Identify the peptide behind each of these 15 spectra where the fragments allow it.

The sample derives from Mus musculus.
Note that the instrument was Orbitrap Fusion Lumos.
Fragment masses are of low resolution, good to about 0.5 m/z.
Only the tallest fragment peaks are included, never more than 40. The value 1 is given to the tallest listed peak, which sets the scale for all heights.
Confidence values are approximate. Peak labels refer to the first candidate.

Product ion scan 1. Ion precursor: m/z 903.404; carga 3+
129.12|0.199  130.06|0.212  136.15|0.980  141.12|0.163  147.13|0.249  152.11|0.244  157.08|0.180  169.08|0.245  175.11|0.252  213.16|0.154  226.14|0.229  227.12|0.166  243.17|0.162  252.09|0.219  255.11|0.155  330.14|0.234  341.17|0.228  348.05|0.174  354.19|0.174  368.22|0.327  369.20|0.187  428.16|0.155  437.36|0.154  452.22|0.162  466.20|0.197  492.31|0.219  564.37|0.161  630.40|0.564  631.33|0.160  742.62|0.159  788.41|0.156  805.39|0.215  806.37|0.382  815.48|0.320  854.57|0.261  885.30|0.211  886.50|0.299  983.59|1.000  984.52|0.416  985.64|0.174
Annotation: no assignments
Best hit: no peptide assigned

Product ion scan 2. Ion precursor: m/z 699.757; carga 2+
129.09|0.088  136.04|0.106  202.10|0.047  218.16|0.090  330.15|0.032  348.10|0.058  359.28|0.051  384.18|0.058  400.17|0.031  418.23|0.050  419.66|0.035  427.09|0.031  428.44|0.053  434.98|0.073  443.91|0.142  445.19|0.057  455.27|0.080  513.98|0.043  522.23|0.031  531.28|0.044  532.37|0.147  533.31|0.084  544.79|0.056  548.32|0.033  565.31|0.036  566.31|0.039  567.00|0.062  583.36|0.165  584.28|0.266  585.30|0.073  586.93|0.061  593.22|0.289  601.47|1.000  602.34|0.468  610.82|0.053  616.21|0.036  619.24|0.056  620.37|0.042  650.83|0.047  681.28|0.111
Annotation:
* 418.23 = y3 +RSR
* 202.10 = b2 +NS
* 445.19 = b4 +DK
* 400.17 = y3-18
* 427.09 = b4-18
* 681.28 = b6-98
* 584.28 = a5
Best hit: NSDKS[Phospho]S[Phospho]SDRSR
Probability correct: 45%
Competing matches: NSDKSS[Phospho]S[Phospho]DRSR [20%]; NSDKS[Phospho]SS[Phospho]DRSR [15%]; NSDKSSS[Phospho]DRS[Phospho]R [5%]

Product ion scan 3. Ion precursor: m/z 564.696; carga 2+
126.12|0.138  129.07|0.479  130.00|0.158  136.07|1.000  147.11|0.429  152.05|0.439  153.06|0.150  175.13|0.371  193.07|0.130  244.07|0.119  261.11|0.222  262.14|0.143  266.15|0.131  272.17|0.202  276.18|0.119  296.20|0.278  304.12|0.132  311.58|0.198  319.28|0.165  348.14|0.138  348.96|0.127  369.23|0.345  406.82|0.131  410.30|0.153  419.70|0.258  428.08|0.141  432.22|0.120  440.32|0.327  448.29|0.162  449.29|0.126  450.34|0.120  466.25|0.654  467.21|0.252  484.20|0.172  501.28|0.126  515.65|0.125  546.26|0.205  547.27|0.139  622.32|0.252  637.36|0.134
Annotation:
* 319.28 = y3 +GDK
* 175.13 = b2 +SS
* 276.18 = b3 +T
* 129.07 = y1-18
* 501.28 = y5-98
* 147.11 = y1 or a2
* 432.22 = y4 or b5-98
Best hit: SSTS[Phospho]SS[Phospho]LGDK
Probability correct: 50%
Competing matches: SSTS[Phospho]S[Phospho]SLGDK [25%]; SSTSS[Phospho]S[Phospho]LGDK [20%]

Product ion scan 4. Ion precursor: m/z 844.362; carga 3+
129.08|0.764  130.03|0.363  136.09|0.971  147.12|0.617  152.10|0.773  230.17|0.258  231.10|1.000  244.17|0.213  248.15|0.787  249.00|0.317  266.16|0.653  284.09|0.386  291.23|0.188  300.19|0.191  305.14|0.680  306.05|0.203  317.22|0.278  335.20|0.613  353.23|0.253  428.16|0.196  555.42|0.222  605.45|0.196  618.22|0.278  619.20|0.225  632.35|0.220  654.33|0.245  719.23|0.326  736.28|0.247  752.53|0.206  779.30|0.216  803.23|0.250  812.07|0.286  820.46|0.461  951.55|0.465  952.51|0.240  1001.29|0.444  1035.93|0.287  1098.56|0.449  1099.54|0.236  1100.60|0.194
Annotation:
* 147.12 = y1 +K
* 248.15 = y2 +T
* 266.16 = b2 +KH
* 129.08 = y1-18
* 230.17 = y2-18
* 632.35 = y6-98
* 719.23 = y7-98
* 820.46 = y8-98
* 951.55 = y9-98
* 1098.56 = y10-98
* 752.53 = y15-98^2
* 803.23 = y16-98^2
* 335.20 = b3-98
* 618.22 = b6-98 or y11-98^2
* 1001.29 = y19^2 or y20-98^2
* 812.07 = precursor-98^3
* 952.51 = y9-98 iso1
* 1099.54 = y10-98 iso1
Best hit: KHS[Phospho]PGEITGPGGHFMTSDS[Phospho]SLTK
Probability correct: 35%
Competing matches: KHS[Phospho]PGEITGPGGHFMTS[Phospho]DSSLTK [30%]; KHS[Phospho]PGEITGPGGHFMTSDSS[Phospho]LTK [15%]; KHS[Phospho]PGEITGPGGHFMT[Phospho]SDSSLTK [10%]

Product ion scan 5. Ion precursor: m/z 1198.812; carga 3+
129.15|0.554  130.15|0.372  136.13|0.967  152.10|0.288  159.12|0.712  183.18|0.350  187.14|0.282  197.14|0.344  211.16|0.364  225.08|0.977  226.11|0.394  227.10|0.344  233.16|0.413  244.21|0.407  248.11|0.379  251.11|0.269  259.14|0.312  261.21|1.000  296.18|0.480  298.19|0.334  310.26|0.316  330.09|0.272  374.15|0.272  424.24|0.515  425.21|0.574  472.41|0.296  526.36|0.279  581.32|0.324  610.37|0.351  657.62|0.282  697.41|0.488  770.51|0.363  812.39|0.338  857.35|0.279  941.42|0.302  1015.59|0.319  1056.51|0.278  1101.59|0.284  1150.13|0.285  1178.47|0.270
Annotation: no assignments
Best hit: unidentified

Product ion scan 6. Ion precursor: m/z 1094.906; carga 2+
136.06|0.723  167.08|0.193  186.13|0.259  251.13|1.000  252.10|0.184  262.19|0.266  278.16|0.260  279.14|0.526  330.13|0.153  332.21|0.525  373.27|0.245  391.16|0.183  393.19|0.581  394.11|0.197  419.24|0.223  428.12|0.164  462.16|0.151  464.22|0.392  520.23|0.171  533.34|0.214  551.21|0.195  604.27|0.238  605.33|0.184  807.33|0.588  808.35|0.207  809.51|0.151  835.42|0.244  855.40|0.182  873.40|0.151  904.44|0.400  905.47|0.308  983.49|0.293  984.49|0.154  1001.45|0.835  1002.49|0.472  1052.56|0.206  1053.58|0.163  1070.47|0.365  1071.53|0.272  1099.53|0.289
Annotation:
* 262.19 = y2 +DK
* 391.16 = y3 +E
* 520.23 = y4 +E
* 1099.53 = y9
* 279.14 = b2 +DY
* 393.19 = b3 +N
* 464.22 = b4 +A
* 551.21 = b5 +S
* 373.27 = y3-18
* 807.33 = y7-98
* 904.44 = y8-98
* 1001.45 = y9-98
* 533.34 = b5-18
* 604.27 = b6-18
* 251.13 = a2
* 136.06 = immonium Y
* 394.11 = b3 iso1
* 808.35 = y7-98 iso1
Best hit: DYNASASTIS[Phospho]PPSS[Phospho]MEEDK
Probability correct: 45%
Competing matches: DYNASASTIS[Phospho]PPS[Phospho]SMEEDK [45%]

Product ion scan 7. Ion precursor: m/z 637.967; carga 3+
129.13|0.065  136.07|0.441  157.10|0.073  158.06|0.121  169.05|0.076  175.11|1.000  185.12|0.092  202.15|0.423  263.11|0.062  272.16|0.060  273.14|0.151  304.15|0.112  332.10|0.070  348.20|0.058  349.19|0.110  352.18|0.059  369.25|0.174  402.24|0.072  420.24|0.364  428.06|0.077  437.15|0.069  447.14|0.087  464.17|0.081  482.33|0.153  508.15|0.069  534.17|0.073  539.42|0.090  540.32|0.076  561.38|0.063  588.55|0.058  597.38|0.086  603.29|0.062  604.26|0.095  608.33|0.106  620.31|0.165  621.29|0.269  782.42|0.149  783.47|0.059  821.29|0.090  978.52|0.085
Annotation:
* 175.11 = y1 +R
* 272.16 = y2 +P
* 369.25 = y3 +P
* 482.33 = y4 +L
* 597.38 = y5 +D
* 782.42 = y7 +GQ
* 978.52 = y9 +PV
* 821.29 = b7
* 157.10 = y1-18
* 158.06 = y1-17
* 185.12 = a2 or y3^2
* 783.47 = y7 iso1
Best hit: DPS[Phospho]PSQELPVGQDLPPR
Probability correct: 75%
Competing matches: DPSPS[Phospho]QELPVGQDLPPR [25%]

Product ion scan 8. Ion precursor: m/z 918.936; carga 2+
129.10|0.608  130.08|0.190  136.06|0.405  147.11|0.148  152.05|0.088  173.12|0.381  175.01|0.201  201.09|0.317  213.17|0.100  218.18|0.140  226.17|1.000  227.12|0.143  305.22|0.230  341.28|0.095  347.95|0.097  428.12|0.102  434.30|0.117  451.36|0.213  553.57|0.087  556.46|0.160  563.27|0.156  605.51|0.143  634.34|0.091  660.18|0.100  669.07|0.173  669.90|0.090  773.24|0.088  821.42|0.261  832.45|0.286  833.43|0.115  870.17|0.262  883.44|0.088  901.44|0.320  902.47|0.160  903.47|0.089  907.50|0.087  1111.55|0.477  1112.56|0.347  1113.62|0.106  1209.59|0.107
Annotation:
* 147.11 = y1 +K
* 218.18 = y2 +A
* 305.22 = y3 +S
* 434.30 = y4 +E
* 563.27 = y5 +E
* 634.34 = y6 +A
* 832.45 = y8 +PT
* 1112.56 = y10 +LS[Phospho]
* 1209.59 = y11 +P
* 605.51 = y11^2
* 201.09 = b2 +SL
* 129.10 = y1-18
* 901.44 = y9-98
* 451.36 = y9-98^2
* 1111.55 = y11-98
* 556.46 = y11-98^2
* 669.07 = y13-98^2
* 821.42 = b8-17
* 907.50 = b9-98
* 553.57 = b11-98^2
* 173.12 = a2
* 870.17 = precursor-98^2
* 833.43 = y8 iso1
* 902.47 = y9-98 iso1
* 1113.62 = y10 iso1
Best hit: SLSDPKPLS[Phospho]PTAEESAK
Probability correct: 98%

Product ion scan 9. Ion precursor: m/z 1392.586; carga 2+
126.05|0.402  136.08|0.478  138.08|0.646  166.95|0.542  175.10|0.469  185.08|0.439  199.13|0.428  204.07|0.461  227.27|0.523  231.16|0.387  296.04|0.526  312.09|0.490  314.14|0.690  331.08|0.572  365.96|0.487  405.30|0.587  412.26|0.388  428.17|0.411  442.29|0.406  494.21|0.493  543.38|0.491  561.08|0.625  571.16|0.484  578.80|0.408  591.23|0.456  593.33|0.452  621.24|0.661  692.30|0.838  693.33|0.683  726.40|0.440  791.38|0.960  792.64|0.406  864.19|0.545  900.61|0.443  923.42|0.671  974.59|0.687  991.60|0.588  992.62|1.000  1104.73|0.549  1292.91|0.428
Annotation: no assignments
Best hit: no confident match

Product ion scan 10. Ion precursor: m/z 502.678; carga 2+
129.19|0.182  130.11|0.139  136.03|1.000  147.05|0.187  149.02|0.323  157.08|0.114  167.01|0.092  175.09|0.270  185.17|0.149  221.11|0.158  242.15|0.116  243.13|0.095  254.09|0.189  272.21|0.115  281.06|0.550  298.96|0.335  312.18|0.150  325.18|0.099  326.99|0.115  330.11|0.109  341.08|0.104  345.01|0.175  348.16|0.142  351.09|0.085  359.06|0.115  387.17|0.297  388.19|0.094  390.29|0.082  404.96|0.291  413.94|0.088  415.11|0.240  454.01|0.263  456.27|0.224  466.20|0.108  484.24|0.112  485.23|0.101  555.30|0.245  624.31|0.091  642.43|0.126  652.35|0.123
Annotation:
* 175.09 = y1 +R
* 387.17 = y3 +PD
* 157.08 = y1-18
* 456.27 = y4-98
* 555.30 = y5-98
* 642.43 = y6-98
* 167.01 = b2-98
* 254.09 = b3-98
* 388.19 = y3 iso1
Best hit: S[Phospho]PSVS[Phospho]PDR
Probability correct: 90%
Competing matches: SPS[Phospho]VS[Phospho]PDR [10%]

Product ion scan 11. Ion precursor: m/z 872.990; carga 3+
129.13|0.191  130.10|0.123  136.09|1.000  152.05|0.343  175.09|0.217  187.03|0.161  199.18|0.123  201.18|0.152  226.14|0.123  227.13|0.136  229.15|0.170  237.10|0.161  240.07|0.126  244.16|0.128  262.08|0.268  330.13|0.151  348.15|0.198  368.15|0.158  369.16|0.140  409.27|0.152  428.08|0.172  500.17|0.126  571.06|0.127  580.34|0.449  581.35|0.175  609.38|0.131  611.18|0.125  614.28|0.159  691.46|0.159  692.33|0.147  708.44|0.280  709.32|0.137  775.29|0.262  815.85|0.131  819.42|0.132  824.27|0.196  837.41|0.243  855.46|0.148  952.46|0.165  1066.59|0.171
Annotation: no assignments
Best hit: no confident match

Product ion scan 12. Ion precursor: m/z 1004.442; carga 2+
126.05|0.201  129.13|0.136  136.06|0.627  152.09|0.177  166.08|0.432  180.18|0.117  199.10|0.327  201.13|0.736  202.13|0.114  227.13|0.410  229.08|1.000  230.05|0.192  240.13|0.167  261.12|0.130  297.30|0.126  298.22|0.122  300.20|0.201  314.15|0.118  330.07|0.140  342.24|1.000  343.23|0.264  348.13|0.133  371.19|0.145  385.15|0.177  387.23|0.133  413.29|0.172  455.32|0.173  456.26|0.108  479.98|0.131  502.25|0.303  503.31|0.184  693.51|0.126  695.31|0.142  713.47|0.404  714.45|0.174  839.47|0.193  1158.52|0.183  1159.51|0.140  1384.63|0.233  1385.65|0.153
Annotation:
* 371.19 = y3 +HSK
* 713.47 = y7
* 693.51 = y13^2
* 229.08 = b2 +DI
* 342.24 = b3 +I
* 455.32 = b4 +L
* 129.13 = y1-18
* 695.31 = y7-18
* 1158.52 = y12-98
* 1384.63 = y14-98
* 201.13 = a2
* 314.15 = a3
* 839.47 = b8 or y9-98
* 714.45 = y7 iso1
* 1159.51 = y12-98 iso1
Best hit: DIILAPESCEGS[Phospho]PSSAHSK
Probability correct: 90%

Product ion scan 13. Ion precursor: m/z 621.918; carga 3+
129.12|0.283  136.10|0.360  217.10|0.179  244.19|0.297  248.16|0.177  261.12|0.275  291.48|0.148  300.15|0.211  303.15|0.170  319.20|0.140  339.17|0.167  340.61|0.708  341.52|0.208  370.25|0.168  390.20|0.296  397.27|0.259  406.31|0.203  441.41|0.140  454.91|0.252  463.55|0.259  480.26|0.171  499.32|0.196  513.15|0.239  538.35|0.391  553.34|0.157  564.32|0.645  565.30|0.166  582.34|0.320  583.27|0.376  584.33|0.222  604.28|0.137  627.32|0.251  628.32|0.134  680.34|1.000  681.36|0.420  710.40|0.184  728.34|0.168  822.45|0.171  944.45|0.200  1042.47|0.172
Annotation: no assignments
Best hit: no reliable match

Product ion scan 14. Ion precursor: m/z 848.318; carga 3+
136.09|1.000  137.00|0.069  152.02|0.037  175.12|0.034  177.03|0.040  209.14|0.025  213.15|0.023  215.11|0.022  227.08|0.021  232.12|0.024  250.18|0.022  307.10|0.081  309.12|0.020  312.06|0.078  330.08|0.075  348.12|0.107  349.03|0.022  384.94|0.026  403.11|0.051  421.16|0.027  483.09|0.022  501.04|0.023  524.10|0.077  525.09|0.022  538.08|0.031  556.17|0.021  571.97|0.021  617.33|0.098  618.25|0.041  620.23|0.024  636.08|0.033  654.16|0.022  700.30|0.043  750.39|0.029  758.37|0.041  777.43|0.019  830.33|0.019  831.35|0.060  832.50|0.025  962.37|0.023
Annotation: no assignments
Best hit: no confident match

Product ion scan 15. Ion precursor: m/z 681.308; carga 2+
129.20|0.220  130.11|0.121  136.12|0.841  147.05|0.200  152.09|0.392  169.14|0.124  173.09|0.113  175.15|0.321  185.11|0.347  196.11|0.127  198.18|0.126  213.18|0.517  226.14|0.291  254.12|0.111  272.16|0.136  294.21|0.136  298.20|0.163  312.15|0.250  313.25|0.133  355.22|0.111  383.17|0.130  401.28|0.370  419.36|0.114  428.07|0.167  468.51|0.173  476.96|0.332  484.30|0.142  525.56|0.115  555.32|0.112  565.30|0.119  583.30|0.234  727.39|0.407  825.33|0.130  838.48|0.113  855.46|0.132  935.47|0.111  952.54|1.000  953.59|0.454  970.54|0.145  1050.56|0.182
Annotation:
* 175.15 = y1 +R
* 401.28 = y3 +PE
* 825.33 = y7
* 1050.56 = y9 +PQ
* 213.18 = b2 +DP
* 312.15 = b3 +V
* 583.30 = y5-98
* 727.39 = y7-98
* 855.46 = y8-98
* 935.47 = y8-18
* 952.54 = y9-98
* 476.96 = y9-98^2
* 294.21 = b3-18
* 185.11 = a2
Best hit: DPVPQSGLS[Phospho]PER
Probability correct: 98%